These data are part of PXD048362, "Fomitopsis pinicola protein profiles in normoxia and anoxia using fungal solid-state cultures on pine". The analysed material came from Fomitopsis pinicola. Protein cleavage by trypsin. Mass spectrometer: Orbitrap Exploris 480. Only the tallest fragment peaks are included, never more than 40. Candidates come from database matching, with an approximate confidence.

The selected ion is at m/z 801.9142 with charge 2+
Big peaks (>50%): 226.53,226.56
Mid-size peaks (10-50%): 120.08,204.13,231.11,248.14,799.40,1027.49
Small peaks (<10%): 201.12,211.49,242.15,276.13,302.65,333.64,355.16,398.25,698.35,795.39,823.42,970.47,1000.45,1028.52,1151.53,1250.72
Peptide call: QFSVTQLTAM(+15.99)YLGK - probable, 90%
Modified residues: oxidation on M10
Intensity explained: 20%
Source protein: Heat shock protein 70 (FOMPIDRAFT_1025113, S8DVH0)
Location: 111-124
Peak assignments:
204.13	y2
698.35	y6
799.40	y7
276.13	b2
248.14	a2
120.08	imm(F)